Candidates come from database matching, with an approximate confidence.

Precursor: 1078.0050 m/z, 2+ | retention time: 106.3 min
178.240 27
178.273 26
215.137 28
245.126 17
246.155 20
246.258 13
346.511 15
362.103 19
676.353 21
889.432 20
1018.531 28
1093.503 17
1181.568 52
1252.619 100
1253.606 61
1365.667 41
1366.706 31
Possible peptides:
* EIMDDWLAYENVTSLEAR	0.90
PTMs: none
Elemental formula: C94H143N23O33S
Monoisotopic mass: 2153.9939 Da
Precursor error: +0.7 ppm
Intensity explained: 54%
Measured neutral mass: 2153.995 Da
Assignments: 246.155 (y2+); 676.353 (y6+); 1018.531 (y9+); 1181.568 (y10+); 1252.619 (y11+); 1365.667 (y12+); 215.137 (a2+)

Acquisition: Yeast (Saccharomyces cerevisiae) strains expressing HA-tagged Tom40 or a Tom40-18 variant were compared with a pdr5-deletion strain carrying the empty p426-ADH vector, four replicates each. The design likely probes proteins associated with the mitochondrial outer membrane translocase Tom40. Sample details: organism: Saccharomyces cerevisiae. Protein cleavage by trypsin. Fragmentation technique: HCD.